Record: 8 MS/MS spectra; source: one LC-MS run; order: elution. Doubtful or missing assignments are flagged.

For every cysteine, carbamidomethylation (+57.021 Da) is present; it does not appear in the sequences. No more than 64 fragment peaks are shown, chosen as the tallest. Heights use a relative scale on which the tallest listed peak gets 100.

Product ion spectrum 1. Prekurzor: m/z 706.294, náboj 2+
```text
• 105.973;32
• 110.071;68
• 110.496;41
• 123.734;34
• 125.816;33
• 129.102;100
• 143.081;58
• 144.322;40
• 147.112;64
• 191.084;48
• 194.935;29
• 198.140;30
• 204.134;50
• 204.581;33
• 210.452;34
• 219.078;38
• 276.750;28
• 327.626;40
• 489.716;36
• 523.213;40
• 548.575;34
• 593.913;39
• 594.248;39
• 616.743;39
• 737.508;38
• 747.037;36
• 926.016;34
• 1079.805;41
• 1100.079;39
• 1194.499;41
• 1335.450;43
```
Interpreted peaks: 129.102: y1-H2O, 147.112: y1, 191.084: a2, 219.078: b2, 523.213: y4, 594.248: y5
Assignment: SMLNEDQASCEK
Probability correct: 90%
Theoretical neutral mass: 1410.5755 Da
Matched intensity: 25%
Bond coverage: 4 of 11
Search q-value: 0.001
Species: Sparus aurata

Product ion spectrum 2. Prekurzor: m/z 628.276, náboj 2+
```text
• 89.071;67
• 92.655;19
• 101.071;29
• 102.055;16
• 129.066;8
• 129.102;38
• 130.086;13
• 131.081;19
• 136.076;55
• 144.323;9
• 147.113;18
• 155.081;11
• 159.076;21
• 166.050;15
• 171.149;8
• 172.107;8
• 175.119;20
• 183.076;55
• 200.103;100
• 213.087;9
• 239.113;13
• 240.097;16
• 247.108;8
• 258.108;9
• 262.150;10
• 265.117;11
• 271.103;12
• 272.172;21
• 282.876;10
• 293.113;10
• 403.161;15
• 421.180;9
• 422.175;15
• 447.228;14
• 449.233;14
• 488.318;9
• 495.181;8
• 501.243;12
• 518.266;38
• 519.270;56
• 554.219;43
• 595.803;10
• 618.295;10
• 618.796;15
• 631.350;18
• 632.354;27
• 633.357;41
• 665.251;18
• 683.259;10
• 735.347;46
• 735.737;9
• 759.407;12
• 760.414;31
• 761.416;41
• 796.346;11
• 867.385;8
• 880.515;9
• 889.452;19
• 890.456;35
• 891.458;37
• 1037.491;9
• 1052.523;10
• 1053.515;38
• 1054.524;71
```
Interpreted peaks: 102.055: E immonium, 131.081: a2, 159.076: b2, 271.103: y2, 554.219: y5, 665.251: y6-H2O, 683.259: y6, 796.346: y7, 867.385: y8
Assignment: SAETAIEPGEHD
Probability correct: 90%
Theoretical neutral mass: 1254.5364 Da
Matched intensity: 11%
Bond coverage: 6 of 11
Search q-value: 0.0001
Species: Sparus aurata

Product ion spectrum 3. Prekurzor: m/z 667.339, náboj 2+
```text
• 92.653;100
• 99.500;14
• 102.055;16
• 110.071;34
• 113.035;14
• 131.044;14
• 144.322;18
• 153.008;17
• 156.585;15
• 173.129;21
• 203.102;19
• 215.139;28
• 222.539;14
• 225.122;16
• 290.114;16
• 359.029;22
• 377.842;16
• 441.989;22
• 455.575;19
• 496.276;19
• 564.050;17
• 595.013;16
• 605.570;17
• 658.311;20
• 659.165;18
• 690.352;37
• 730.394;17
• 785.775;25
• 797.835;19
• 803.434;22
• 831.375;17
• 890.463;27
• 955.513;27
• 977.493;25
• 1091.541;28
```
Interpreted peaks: 102.055: a1, 215.139: a2, 225.122: b2-H2O, 690.352: y6, 803.434: y7, 890.463: y8, 977.493: y9, 1091.541: y11
Assignment: ELGGSSLNTNSVR
Probability correct: 90%
Theoretical neutral mass: 1332.6634 Da
Matched intensity: 25%
Bond coverage: 5 of 12
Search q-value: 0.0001
Species: Sparus aurata

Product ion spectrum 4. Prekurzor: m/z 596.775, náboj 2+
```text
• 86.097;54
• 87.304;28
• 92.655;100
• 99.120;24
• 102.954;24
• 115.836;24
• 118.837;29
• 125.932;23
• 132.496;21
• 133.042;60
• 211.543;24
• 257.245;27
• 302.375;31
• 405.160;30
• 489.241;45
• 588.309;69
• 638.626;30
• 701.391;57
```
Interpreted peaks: 86.097: L/I immonium, 133.042: C(cam) immonium, 405.160: int CML, 489.241: y4, 588.309: y5, 701.391: y6
Assignment: AECMLVQADR
Probability correct: 90%
Theoretical neutral mass: 1191.5376 Da
Matched intensity: 45%
Bond coverage: 3 of 9
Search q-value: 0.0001
Species: Sparus aurata

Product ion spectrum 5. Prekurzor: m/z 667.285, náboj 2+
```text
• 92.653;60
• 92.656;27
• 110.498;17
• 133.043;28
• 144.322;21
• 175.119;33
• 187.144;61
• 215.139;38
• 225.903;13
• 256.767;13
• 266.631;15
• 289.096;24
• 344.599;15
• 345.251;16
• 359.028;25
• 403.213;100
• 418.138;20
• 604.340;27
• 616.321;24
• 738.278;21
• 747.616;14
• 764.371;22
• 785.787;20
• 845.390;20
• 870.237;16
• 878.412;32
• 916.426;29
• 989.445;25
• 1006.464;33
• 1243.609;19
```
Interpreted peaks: 133.043: a1, 175.119: y1, 289.096: b2, 418.138: b3, 916.426: y8
Assignment: CQENCPEGLAR
Probability correct: 90%
Theoretical neutral mass: 1332.5551 Da
Matched intensity: 16%
Bond coverage: 3 of 10
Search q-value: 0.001
Species: Sparus aurata

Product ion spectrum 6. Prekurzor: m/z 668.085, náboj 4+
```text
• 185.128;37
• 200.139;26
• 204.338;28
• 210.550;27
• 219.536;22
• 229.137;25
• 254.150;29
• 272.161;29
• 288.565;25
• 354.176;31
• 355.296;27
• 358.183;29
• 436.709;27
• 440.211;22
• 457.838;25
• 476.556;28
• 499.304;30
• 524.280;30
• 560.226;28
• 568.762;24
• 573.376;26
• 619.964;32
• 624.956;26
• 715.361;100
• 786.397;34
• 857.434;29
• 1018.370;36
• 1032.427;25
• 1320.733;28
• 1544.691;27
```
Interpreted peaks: 185.128: b2, 254.150: b3-H2O, 272.161: b3, 358.183: y6^2, 440.211: int NVPE, 715.361: y6
Assignment: IASPKVCGYVHAEAKDLDNVPEEK
Probability correct: 60%
Other contenders: something unlisted (confidence 40%)

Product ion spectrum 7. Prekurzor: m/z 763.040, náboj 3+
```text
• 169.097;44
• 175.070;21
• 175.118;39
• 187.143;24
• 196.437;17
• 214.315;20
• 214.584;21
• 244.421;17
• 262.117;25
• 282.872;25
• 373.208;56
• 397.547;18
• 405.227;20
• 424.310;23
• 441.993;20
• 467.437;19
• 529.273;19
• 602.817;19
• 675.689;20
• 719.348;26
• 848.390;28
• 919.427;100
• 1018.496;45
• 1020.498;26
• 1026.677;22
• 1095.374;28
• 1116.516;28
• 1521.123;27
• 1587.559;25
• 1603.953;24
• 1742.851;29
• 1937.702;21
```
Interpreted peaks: 175.070: b2, 175.118: y1, 405.227: y3, 719.348: y6, 848.390: y7, 919.427: y8, 1018.496: y9
Assignment: SSPAPAPAGLYEQVAEQGEMVR
Probability correct: 90%
Theoretical neutral mass: 2286.0950 Da
Matched intensity: 31%
Bond coverage: 7 of 21
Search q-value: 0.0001
Species: Sparus aurata

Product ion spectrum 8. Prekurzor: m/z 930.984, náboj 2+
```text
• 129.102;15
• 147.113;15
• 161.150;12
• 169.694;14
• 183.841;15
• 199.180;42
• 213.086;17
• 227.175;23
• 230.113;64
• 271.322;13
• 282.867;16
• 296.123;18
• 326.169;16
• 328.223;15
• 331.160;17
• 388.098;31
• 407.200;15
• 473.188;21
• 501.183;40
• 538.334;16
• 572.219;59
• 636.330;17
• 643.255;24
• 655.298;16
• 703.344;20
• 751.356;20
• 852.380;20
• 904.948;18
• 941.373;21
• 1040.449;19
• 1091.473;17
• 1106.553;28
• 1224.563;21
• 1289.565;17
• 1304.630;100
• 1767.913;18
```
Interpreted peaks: 129.102: y1-H2O, 147.113: y1, 199.180: a2, 227.175: b2, 326.169: int PDL, 328.223: b3, 331.160: int TQT, 636.330: y5, 703.344: y12^2, 751.356: y6, 1304.630: y11
Assignment: LLTQTPDLDLDQFVDK
Probability correct: 90%
Theoretical neutral mass: 1859.9517 Da
Matched intensity: 35%
Bond coverage: 7 of 15
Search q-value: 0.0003
Species: Sparus aurata

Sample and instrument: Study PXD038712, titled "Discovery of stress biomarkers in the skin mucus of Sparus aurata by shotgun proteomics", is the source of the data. Sample: Sparus aurata. Conditions of this sample: material: skin mucus; treatment: hypoxia. Enzymatic digestion was performed using trypsin. The spectra were recorded on Q Exactive.